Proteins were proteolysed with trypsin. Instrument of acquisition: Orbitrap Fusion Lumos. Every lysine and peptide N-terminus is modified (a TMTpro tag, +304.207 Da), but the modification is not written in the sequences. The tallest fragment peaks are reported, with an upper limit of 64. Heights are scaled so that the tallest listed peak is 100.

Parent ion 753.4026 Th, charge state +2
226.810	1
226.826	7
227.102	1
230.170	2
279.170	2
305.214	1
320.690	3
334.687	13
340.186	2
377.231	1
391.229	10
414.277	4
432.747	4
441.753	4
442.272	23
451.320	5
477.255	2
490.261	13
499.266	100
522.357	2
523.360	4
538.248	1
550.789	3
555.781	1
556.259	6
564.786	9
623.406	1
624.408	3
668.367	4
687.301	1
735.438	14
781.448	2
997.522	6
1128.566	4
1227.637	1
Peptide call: HPELTDMVIF, probability 0.99
Monoisotopic mass: 1504.7920 Da; Error: -0.9 ppm; Share of listed intensity explained: 72%; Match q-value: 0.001; Precursor neutral mass: 1504.791 Da
Fragment matches: 227.102: internal PE; 279.170: y2; 305.214: whole tag; 340.186: internal PEL; 414.277: a1; 432.747: b5-H2O^2+; 441.753: b5^2+; 442.272: b1; 490.261: b6-H2O^2+; 499.266: b6^2+; 555.781: b7-H2O^2+; 556.259: internal PELTD; 564.786: b7^2+; 668.367: b3; 687.301: internal PELTDM; 781.448: b4; 997.522: b6; 1128.566: b7; 1227.637: b8